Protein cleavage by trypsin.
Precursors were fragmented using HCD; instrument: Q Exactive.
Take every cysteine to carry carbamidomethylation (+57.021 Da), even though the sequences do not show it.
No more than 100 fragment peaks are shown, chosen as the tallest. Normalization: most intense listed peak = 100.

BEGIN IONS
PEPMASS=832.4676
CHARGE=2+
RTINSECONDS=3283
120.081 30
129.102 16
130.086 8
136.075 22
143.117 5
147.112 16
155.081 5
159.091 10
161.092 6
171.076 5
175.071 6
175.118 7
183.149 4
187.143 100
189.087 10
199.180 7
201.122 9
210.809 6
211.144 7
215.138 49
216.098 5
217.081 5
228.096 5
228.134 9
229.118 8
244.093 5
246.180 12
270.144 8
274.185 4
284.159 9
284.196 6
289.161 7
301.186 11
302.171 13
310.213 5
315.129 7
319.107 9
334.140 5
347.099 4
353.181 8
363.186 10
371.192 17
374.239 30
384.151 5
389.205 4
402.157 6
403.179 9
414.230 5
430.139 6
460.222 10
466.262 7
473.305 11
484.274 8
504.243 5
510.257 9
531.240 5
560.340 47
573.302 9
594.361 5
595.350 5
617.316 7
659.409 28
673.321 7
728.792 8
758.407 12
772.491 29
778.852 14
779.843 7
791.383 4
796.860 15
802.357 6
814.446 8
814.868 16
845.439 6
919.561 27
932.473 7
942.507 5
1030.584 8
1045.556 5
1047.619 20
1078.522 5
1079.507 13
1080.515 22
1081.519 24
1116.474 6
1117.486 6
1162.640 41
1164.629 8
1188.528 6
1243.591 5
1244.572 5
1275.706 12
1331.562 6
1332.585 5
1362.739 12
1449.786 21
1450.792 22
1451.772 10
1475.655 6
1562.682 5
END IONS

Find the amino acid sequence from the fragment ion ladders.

The precursor m/z of 832.4676 at charge 2+ translates to a neutral mass of 1662.921 Da.

Here is the y series, read from the C-terminus and starting from water plus a proton (19.018):
y1 147.112: +128.094 = K
y2 246.180: +99.068 = V
y? 374.239: +128.059 = a gap that could be Q, or A + G
y? 473.305: +99.066 = V
y? 560.340: +87.035 = S
y? 659.409: +99.069 = V
y? 772.491: +113.082 = L/I
y? 919.561: +147.070 = F
y? 1047.619: +128.058 = Q
y? 1162.640: +115.021 = D
y? 1275.706: +113.066 = L/I
y? 1362.739: +87.033 = S
y? 1449.786: +87.047 = S
Final y -> MH+: 214.14 = a gap that could be L/I + T

b series, read from the N-terminus, beginning at a proton (1.007):
b2 215.138: +214.131 = a gap that could be L/I + T
b3 302.171: +87.033 = S
b4 389.205: +87.034 = S
b6 617.316: +228.111 = a gap that could be D + L/I, or E + V, or M + P

That gives [214.131 Da]SSLDQFLVSV[128.059 Da]VK; these steps do not settle the rest. Any L could be I.

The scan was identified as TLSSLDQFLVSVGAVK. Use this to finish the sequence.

214.131: TL, 214.132 by calculation
128.059: GA, 128.059 by calculation
Its calculated mass is 1662.919 Da, and the precursor gives 1662.921.

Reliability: 99%
Peaks accounted for: imm. F = 120.081 | y1-H2O = 129.102 | y1-NH3 = 130.086 | y1 = 147.112 | SS internal = 175.071 | a2 = 187.143 | LS internal = 201.122 | b2 = 215.138 | DQ-CO internal = 216.098 | VGA internal = 228.134 | LD internal = 229.118 | DQ internal = 244.093 | y2 = 246.180 | b3-H2O = 284.159 | b3 = 302.171 | b4-H2O = 371.192 | y4 = 374.239 | b4 = 389.205 | SSLD internal = 403.179 | y5 = 473.305 | b5-H2O = 484.274 | LDQF internal = 504.243 | y6 = 560.340 | b6 = 617.316 | y7 = 659.409 | y8 = 772.491 | y9 = 919.561 | y10-NH3 = 1030.584 | y10 = 1047.619 | y11 = 1162.640 | y12 = 1275.706 | y13 = 1362.739 | y14 = 1449.786 | y14 isotope = 1450.792